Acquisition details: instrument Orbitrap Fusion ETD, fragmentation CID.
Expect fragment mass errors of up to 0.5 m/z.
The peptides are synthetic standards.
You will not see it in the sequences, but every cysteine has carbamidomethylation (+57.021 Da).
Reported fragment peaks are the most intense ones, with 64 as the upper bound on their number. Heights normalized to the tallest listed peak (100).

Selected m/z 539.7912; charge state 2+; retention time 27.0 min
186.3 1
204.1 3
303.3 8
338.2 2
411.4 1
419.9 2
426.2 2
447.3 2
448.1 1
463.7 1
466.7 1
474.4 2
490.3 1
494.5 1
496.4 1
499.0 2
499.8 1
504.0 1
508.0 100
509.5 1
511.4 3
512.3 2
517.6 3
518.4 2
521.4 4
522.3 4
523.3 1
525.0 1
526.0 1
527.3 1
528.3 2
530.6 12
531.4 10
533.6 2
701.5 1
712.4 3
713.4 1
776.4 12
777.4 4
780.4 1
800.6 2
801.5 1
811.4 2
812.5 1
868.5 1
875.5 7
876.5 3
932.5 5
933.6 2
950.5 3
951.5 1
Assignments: y2 +GK 204.1, y3 +V 303.3, b6 776.4, b7 +V 875.5, b8 +G 932.5, prec-H2O++ 530.6, b6 isotope 777.4, b7 isotope 876.5, b8 isotope 933.6
Match: MM(+15.99)VRLEVGK - 0.85 or M(+15.99)MVRLEVGK - 0.10
The peaks do not settle the modification site.
PTMs: oxidation on M2; Formula: C45H83N13O13S2; Theoretical neutral mass: 1077.5675 Da; Precursor error: +0.3 ppm; Residues whose order the peaks leave open: M1-E6